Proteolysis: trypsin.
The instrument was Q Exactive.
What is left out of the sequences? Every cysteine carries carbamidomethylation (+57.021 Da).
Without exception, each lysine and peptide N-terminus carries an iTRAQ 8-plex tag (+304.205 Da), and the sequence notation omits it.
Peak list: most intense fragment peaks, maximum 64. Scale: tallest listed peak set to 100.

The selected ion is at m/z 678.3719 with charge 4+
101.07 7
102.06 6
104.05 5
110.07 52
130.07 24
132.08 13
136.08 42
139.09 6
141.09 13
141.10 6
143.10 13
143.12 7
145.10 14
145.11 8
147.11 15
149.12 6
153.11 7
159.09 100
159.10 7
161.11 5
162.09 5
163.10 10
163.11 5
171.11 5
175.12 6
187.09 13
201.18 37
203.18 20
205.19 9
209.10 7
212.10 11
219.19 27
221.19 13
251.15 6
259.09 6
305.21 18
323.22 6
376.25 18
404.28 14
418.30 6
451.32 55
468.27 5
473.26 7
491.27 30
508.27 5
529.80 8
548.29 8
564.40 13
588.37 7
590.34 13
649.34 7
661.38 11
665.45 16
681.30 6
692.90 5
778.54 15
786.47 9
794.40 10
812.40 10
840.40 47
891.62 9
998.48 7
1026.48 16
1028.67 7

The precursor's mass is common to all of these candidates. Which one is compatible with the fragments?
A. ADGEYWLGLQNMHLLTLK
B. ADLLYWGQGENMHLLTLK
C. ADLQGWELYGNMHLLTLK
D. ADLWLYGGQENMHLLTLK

ADGEYWLGLQNMHLLTLK, labeled A. A count of matched b and y ions gives 12 for A, 9 for B, 8 for C and 9 for D.

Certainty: confident
Fragment assignments:
159.09  Imm-W
451.32  y1
110.07  Imm-H
840.40  b5
136.08  Imm-Y
491.27  b2
376.25  b1
1026.48  b6
665.45  y3
778.54  y4
564.40  y2
812.40  a5
891.62  y5
786.47  y11^2+
548.29  b3
1028.67  y6
143.12  int(LG-CO)
101.07  Imm-Q
998.48  a6
251.15  int(HL)
102.06  Imm-E
171.11  int(LG)
104.05  Imm-M
692.90  y9-NH3^2+